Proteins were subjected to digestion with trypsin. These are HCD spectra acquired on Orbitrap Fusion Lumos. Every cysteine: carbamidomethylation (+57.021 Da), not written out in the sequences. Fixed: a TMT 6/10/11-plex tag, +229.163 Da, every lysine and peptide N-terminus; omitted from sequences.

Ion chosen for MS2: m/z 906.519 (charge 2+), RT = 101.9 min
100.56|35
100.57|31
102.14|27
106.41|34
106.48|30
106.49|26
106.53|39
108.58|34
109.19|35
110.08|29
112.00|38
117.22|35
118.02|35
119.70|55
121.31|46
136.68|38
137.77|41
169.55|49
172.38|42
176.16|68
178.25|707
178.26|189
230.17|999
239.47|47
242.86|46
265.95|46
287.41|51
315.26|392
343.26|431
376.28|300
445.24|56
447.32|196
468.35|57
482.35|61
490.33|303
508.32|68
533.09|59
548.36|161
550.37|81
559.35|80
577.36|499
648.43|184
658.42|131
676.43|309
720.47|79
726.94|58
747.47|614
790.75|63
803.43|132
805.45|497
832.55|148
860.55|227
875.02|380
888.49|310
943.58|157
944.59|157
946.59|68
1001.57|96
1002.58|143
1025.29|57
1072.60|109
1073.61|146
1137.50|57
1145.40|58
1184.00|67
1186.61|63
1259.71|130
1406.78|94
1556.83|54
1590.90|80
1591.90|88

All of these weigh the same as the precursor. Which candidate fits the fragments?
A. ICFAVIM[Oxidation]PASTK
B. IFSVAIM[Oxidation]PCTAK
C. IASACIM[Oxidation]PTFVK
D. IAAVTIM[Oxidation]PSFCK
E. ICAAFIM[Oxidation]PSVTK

B
Matches among the b and y ions: 2 for A, 10 for B, 2 for C, 2 for D and 2 for E.

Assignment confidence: 0.99
Ions assigned:
mz,ion
230.17,whole tag
315.26,a1
343.26,b1
376.28,y1
447.32,y2
490.33,b2
548.36,y3
559.35,b3-18
577.36,b3
648.43,a4
658.42,b4-18
676.43,b4
747.47,b5
805.45,y5
832.55,a6
860.55,b6
888.49,y6-64
943.58,b7-64
944.59,b7-64+i
1001.57,y7-64
1072.60,y8-64